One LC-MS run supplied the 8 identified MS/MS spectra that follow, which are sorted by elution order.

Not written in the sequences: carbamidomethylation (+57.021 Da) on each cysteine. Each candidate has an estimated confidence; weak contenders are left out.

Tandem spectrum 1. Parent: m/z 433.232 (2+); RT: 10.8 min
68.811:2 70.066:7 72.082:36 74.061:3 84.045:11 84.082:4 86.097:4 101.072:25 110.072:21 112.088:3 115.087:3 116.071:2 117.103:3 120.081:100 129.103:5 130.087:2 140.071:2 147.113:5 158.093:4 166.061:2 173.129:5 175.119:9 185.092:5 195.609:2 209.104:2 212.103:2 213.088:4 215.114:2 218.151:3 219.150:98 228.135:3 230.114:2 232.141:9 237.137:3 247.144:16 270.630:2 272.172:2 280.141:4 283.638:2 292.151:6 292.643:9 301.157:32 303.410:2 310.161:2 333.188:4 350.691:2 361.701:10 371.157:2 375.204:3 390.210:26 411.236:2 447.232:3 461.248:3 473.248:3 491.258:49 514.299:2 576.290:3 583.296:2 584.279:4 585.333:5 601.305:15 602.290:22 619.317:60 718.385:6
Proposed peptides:
1) FVQTGTGR, 0.99
Ions assigned: 175.119 = y1; 232.141 = y2; 333.188 = y3; 390.210 = y4; 195.609 = y4++; 491.258 = y5; 619.317 = y6; 310.161 = y6++; 718.385 = y7; 247.144 = b2; 375.204 = b3; 158.093 = y1-NH3; 215.114 = y2-NH3; 473.248 = y5-H2O; 601.305 = y6-H2O; 602.290 = y6-NH3; 301.157 = y6-H2O++; 350.691 = y7-H2O++; 219.150 = a2; 212.103 = QT-H2O internal; 228.135 = VQ internal; 230.114 = QT internal; 72.082 = immonium V; 74.061 = immonium T; 84.045 = immonium Q-NH3; 101.072 = immonium Q; 112.088 = immonium R-NH3; 120.081 = immonium F

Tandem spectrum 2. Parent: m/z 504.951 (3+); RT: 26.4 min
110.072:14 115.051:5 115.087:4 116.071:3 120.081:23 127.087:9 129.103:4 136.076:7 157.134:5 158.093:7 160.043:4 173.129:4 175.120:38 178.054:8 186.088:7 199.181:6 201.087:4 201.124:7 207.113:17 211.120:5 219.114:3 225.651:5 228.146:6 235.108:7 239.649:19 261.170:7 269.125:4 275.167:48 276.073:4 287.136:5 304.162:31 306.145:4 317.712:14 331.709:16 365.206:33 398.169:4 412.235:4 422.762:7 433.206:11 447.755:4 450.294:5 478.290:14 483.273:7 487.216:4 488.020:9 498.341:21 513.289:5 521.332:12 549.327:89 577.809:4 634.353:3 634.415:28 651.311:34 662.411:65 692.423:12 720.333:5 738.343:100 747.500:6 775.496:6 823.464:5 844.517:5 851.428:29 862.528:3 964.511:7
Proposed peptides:
1) ARHIAIISFAEER, 0.99
Ions assigned: 175.120 = y1; 304.162 = y2; 433.206 = y3; 651.311 = y5; 738.343 = y6; 851.428 = y7; 964.511 = y8; 228.146 = b2; 365.206 = b3; 478.290 = b4; 239.649 = b4++; 549.327 = b5; 275.167 = b5++; 662.411 = b6; 331.709 = b6++; 775.496 = b7; 862.528 = b8; 158.093 = y1-NH3; 287.136 = y2-NH3; 487.216 = y4-NH3; 720.333 = y6-H2O; 211.120 = b2-NH3; 844.517 = b8-H2O; 422.762 = b8-H2O++; 450.294 = a4; 521.332 = a5; 634.415 = a6; 747.500 = a7; 173.129 = IS-CO internal; 201.087 = AE internal; 201.124 = IS internal; 207.113 = SF-CO internal; 219.114 = FA internal; 235.108 = SF internal; 306.145 = SFA internal; 110.072 = immonium H; 120.081 = immonium F

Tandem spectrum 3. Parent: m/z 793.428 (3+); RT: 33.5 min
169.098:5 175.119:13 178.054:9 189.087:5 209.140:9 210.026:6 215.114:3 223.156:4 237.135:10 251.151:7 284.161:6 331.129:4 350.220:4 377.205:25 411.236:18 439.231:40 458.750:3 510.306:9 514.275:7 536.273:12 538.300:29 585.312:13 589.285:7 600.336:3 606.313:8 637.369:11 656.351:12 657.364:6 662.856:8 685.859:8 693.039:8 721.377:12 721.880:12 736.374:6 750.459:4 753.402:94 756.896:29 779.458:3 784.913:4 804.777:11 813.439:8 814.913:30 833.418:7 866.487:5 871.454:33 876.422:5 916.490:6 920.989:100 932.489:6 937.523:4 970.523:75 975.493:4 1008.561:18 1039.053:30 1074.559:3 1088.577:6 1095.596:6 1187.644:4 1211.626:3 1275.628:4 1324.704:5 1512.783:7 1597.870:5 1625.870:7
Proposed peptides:
1) STLHVVIGERYDAAIPAAGGPQR, 0.99
Ions assigned: 175.119 = y1; 514.275 = y5; 585.312 = y6; 656.351 = y7; 753.402 = y8; 377.205 = y8++; 866.487 = y9; 937.523 = y10; 1008.561 = y11; 721.880 = y14++; 814.913 = y16++; 871.454 = y17++; 920.989 = y18++; 970.523 = y19++; 1039.053 = y20++; 693.039 = y20+++; 1095.596 = y21++; 189.087 = b2; 439.231 = b4; 538.300 = b5; 637.369 = b6; 750.459 = b7; 685.859 = b12++; 721.377 = b13++; 1512.783 = b14; 756.896 = b14++; 1625.870 = b15; 813.439 = b15++; 736.374 = y8-NH3; 284.161 = b3-H2O; 411.236 = a4; 510.306 = a5; 1597.870 = a15; 169.098 = PA internal; 209.140 = HV-CO internal; 223.156 = LH-CO internal; 237.135 = HV internal; 251.151 = LH internal; 350.220 = LHV internal

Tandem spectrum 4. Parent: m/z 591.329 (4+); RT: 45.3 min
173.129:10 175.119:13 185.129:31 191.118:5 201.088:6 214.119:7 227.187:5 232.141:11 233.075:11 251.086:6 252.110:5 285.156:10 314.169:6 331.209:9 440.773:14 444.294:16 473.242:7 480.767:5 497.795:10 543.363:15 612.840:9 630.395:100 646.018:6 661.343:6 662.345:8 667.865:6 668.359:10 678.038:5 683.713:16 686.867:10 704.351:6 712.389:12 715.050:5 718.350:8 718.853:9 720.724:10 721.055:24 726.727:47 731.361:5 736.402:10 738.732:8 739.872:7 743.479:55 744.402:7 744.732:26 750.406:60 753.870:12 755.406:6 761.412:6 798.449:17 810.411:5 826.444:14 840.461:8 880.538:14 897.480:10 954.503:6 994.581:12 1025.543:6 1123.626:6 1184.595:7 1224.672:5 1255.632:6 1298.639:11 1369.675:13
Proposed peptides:
1) IAELERQVAQTENHLSVLVGR, 0.99
Ions assigned: 175.119 = y1; 232.141 = y2; 331.209 = y3; 444.294 = y4; 543.363 = y5; 630.395 = y6; 743.479 = y7; 880.538 = y8; 440.773 = y8++; 994.581 = y9; 497.795 = y9++; 1123.626 = y10; 1224.672 = y11; 612.840 = y11++; 646.018 = y17+++; 683.713 = y18+++; 726.727 = y19+++; 750.406 = y20+++; 185.129 = b2; 314.169 = b3; 840.461 = b7; 810.411 = b14++; 678.038 = b18+++; 667.865 = y12-H2O++; 668.359 = y12-NH3++; 201.088 = AE internal; 252.110 = NH internal

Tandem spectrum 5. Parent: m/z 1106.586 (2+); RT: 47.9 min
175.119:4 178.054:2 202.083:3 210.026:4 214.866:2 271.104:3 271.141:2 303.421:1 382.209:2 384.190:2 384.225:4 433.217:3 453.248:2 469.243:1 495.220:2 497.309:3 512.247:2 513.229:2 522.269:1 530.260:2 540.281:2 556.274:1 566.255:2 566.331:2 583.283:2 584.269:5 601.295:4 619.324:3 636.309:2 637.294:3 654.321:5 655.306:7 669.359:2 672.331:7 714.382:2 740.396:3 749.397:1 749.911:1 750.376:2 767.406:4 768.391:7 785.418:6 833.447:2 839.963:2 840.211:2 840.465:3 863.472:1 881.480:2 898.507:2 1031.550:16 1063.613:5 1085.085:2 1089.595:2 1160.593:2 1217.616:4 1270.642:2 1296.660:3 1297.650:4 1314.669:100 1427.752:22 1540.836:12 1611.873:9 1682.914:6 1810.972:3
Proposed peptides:
1) NSSLGAAALLPGEPTTLSVSGNR, 0.99
Ions assigned: 175.119 = y1; 433.217 = y4; 619.324 = y6; 833.447 = y8; 1031.550 = y10; 1160.593 = y11; 1217.616 = y12; 1314.669 = y13; 1427.752 = y14; 714.382 = y14++; 1540.836 = y15; 1611.873 = y16; 1682.914 = y17; 1810.972 = y19; 202.083 = b2; 530.260 = b6; 601.295 = b7; 672.331 = b8; 785.418 = b9; 898.507 = b10; 1296.660 = y13-H2O; 1297.650 = y13-NH3; 271.104 = b3-H2O; 384.190 = b4-H2O; 512.247 = b6-H2O; 513.229 = b6-NH3; 583.283 = b7-H2O; 584.269 = b7-NH3; 654.321 = b8-H2O; 655.306 = b8-NH3; 767.406 = b9-H2O; 768.391 = b9-NH3; 881.480 = b10-NH3; 271.141 = GAAA internal

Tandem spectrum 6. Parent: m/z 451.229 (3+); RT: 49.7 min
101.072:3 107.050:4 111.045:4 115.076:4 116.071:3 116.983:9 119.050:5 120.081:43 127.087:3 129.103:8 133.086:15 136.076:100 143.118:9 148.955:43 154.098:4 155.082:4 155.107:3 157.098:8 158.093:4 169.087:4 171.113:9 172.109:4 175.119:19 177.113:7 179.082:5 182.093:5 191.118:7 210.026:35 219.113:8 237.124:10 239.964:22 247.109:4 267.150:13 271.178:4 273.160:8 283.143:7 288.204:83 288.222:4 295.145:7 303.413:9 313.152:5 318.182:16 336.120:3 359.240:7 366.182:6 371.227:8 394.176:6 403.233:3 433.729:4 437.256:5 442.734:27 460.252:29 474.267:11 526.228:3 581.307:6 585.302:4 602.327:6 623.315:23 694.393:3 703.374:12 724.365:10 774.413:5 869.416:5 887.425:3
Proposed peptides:
1) VAFFYTYGDLR, 0.99
Ions assigned: 175.119 = y1; 288.204 = y2; 403.233 = y3; 460.252 = y4; 623.315 = y5; 724.365 = y6; 887.425 = y7; 171.113 = b2; 318.182 = b3; 158.093 = y1-NH3; 271.178 = y2-NH3; 869.416 = y7-H2O; 143.118 = a2; 191.118 = AF-CO internal; 219.113 = AF internal; 267.150 = FF-CO internal; 295.145 = FF internal; 336.120 = YGD internal; 366.182 = AFF internal; 120.081 = immonium F; 136.076 = immonium Y

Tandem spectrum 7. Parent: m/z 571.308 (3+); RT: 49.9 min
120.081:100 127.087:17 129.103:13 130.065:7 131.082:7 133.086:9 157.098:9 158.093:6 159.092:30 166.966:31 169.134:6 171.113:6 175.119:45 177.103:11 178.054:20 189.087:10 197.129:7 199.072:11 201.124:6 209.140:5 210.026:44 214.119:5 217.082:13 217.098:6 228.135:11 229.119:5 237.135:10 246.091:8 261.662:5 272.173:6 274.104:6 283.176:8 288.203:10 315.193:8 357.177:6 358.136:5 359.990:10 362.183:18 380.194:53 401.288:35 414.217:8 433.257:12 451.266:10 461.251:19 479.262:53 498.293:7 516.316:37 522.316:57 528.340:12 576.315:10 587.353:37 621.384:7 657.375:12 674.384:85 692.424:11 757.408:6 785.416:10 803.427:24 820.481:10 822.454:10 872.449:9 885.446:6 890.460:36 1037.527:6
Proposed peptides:
1) ELHVPVFSESADLLR, 0.99
Ions assigned: 175.119 = y1; 288.203 = y2; 401.288 = y3; 516.316 = y4; 587.353 = y5; 674.384 = y6; 803.427 = y7; 890.460 = y8; 1037.527 = y9; 380.194 = b3; 479.262 = b4; 576.315 = b5; 822.454 = b7; 158.093 = y1-NH3; 785.416 = y7-H2O; 872.449 = y8-H2O; 362.183 = b3-H2O; 461.251 = b4-H2O; 657.375 = b6-H2O; 451.266 = a4; 169.134 = VP-CO internal; 189.087 = SE-CO internal; 197.129 = VP internal; 199.072 = SE-H2O internal; 201.124 = DL-CO internal; 209.140 = HV-CO internal; 217.082 = SE internal; 229.119 = DL internal; 237.135 = HV internal; 274.104 = SAD internal; 433.257 = HVPV internal; 120.081 = immonium F

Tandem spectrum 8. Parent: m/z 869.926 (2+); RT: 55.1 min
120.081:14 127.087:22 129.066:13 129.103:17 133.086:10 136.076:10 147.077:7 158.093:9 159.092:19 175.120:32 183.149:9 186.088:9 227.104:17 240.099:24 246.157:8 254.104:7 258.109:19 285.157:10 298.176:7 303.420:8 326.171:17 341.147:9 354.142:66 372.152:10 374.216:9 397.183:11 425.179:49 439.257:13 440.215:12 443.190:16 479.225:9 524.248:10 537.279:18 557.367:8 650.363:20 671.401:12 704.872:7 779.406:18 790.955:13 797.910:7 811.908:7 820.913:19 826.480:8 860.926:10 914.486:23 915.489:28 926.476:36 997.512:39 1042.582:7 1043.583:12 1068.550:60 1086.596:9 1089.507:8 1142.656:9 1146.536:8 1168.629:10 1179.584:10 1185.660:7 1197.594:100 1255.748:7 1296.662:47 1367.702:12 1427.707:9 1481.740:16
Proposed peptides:
1) EQNAVEAAFELYQAR, 0.99
Ions assigned: 175.120 = y1; 246.157 = y2; 374.216 = y3; 537.279 = y4; 650.363 = y5; 779.406 = y6; 926.476 = y7; 997.512 = y8; 1068.550 = y9; 1197.594 = y10; 1296.662 = y11; 1367.702 = y12; 1481.740 = y13; 258.109 = b2; 372.152 = b3; 443.190 = b4; 158.093 = y1-NH3; 1179.584 = y10-H2O; 240.099 = b2-H2O; 354.142 = b3-H2O; 425.179 = b4-H2O; 524.248 = b5-H2O; 860.926 = parent-H2O++; 186.088 = NA internal; 285.157 = NAV internal; 120.081 = immonium F; 136.076 = immonium Y

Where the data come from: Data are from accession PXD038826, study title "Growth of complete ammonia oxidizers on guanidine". This one is from Candidatus Nitrospira inopinata. Peptides were produced with trypsin as the protease. Run on Q Exactive HF, fragmented with HCD.